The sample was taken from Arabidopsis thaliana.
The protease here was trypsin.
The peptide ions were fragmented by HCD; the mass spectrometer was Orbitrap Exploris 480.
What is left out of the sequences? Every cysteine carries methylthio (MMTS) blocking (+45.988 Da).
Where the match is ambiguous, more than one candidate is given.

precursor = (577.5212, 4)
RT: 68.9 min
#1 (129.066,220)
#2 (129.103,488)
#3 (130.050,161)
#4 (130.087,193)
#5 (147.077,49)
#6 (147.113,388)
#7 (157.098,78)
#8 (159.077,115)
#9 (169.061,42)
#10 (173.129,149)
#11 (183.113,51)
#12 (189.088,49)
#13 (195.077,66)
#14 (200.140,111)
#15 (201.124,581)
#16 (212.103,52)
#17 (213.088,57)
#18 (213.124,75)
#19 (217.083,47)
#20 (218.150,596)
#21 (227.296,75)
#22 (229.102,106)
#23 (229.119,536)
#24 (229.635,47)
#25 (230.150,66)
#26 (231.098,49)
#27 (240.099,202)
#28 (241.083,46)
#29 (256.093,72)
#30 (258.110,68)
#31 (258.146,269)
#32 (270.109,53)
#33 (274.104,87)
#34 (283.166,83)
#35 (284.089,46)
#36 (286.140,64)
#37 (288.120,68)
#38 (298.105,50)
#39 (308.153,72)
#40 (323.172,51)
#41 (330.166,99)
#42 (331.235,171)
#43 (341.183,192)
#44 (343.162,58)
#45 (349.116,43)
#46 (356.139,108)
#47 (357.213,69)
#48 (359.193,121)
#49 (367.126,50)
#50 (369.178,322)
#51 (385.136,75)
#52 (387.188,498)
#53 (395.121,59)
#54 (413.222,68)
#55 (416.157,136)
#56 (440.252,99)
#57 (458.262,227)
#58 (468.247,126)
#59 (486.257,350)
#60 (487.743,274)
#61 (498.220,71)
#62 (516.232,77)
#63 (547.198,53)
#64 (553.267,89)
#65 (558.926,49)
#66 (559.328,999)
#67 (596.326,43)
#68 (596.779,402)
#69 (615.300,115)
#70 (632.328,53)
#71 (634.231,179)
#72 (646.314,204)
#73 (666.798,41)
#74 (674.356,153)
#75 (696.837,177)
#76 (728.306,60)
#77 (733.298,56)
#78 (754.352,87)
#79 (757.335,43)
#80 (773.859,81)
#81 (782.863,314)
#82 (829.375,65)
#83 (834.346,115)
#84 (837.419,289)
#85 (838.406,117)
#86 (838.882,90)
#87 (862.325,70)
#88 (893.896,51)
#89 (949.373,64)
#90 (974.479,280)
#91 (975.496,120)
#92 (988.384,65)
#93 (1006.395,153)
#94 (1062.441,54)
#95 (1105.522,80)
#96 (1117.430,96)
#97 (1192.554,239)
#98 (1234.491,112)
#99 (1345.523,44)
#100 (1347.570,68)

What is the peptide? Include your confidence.
VETGVEQGDTVSMHYDPMIAK, probability 0.99

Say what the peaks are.
559.328 y5, 218.150 y2, 201.124 a2, 229.119 b2, 387.188 b4, 129.103 y1-18, 596.779 y10(2+), 147.113 y1, 486.257 b5, 369.178 y9(3+), 782.863 y14(2+), 837.419 y7, 974.479 y8, 487.743 y8(2+), 258.146 internal-TGV, 1192.554 y10, 458.262 a5, 646.314 y11(2+), 240.099 internal-EQ-18, 130.087 y1-17, 696.837 y12(2+), 331.235 y3, 674.356 y6, 416.157 internal-HYD, 468.247 b5-18, 359.193 a4, 159.077 internal-TG, 615.300 b6, 200.140 y2-18, 356.139 internal-SMH, 229.102 internal-PM, 330.166 b3, 553.267 y9(2+), 754.352 y13(2+), 274.104 internal-GDT, 773.859 y14-18(2+), 1105.522 y9, 157.098 internal-GV, 256.093 internal-GDT-18, 413.222 internal-PMIA, 258.110 internal-EQ, 288.120 internal-ETG, 286.140 internal-GVE, 213.088 internal-DP, 270.109 internal-ETG-18, 547.198 internal-MHYD, 231.098 internal-ET, 189.088 internal-DT-28, 217.083 internal-DT

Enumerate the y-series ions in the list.
y1, y2, y3, y5, y6, y7, y8, y9, y10, y11, y12, y13 and y14.

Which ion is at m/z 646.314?
The identity of the m/z 646.314 peak is y11(2+): the last 11 residues (VSMHYDPMIAK), charge 2+.

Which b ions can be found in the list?
b2, b3, b4, b5 and b6.

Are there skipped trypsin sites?
No missed sites.